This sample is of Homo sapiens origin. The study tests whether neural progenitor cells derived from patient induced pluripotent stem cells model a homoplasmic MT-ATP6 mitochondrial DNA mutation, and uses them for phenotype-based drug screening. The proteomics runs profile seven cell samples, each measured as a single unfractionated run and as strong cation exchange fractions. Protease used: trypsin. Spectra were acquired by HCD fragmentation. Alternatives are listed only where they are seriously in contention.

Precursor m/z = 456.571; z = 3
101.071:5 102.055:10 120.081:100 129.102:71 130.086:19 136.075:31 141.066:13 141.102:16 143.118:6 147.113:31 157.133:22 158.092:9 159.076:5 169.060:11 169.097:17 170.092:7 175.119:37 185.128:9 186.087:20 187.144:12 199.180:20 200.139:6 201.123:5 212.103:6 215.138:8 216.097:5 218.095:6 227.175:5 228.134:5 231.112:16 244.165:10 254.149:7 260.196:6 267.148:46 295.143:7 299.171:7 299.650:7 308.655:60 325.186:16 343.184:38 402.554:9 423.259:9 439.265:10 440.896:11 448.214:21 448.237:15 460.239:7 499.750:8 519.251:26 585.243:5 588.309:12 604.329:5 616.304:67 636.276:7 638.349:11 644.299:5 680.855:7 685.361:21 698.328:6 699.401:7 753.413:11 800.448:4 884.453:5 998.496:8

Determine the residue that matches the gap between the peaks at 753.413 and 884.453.
The step is 131.040; methionine (M) has residue mass 131.040 and matches it.

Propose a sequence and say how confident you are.
ANAINMSDKLYK (high, 98%)

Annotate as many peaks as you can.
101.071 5 unassigned
102.055 10 unassigned
120.081 100 unassigned
129.102 71 y1-H2O
130.086 19 y1-NH3
136.075 31 imm(Y)
141.066 13 unassigned
141.102 16 unassigned
143.118 6 unassigned
147.113 31 y1
157.133 22 unassigned
158.092 9 a2
159.076 5 unassigned
169.060 11 b2-NH3
169.097 17 unassigned
170.092 7 unassigned
175.119 37 unassigned
185.128 9 unassigned
186.087 20 b2
187.144 12 unassigned
199.180 20 unassigned
200.139 6 unassigned
201.123 5 unassigned
212.103 6 unassigned
215.138 8 unassigned
216.097 5 unassigned
218.095 6 unassigned
227.175 5 unassigned
228.134 5 unassigned
231.112 16 unassigned
244.165 10 unassigned
254.149 7 unassigned
260.196 6 unassigned
267.148 46 unassigned
295.143 7 unassigned
299.171 7 unassigned
299.650 7 unassigned
308.655 60 unassigned
325.186 16 unassigned
343.184 38 unassigned
402.554 9 unassigned
423.259 9 y3
439.265 10 unassigned
440.896 11 unassigned
448.214 21 unassigned
448.237 15 unassigned
460.239 7 unassigned
499.750 8 y8(2+)
519.251 26 unassigned
585.243 5 unassigned
588.309 12 unassigned
604.329 5 unassigned
616.304 67 unassigned
636.276 7 unassigned
638.349 11 unassigned
644.299 5 unassigned
680.855 7 unassigned
685.361 21 unassigned
698.328 6 unassigned
699.401 7 unassigned
753.413 11 y6
800.448 4 unassigned
884.453 5 y7
998.496 8 y8